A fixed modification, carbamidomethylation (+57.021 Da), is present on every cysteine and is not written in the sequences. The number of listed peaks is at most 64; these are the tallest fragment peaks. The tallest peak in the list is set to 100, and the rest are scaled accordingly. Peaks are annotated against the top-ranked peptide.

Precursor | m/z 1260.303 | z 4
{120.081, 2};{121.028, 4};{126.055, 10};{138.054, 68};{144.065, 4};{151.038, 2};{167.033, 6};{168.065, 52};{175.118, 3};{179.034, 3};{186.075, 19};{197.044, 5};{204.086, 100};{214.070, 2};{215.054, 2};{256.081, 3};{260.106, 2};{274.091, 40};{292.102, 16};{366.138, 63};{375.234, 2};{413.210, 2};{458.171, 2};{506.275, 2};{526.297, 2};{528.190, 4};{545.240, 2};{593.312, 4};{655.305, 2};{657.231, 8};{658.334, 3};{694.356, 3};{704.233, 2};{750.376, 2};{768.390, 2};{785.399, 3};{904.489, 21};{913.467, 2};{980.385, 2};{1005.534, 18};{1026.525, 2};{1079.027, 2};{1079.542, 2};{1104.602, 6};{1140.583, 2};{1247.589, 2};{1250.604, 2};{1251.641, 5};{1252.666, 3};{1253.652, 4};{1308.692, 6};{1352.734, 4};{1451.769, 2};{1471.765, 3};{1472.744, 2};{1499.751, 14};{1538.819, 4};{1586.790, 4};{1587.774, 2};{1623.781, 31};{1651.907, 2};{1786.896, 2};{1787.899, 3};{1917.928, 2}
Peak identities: no ion series assigned
Putative peptide: no confident match
Observed mass: 5037.183 Da

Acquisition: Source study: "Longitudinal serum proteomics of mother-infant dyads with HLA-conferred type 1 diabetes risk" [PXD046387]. Source organism: Homo sapiens. Recorded for this sample: material: cord blood serum; clinical group: HLA-conferred type 1 diabetes risk; time: birth. Protease used: trypsin. Fragmentation: HCD; instrument: Q Exactive HF.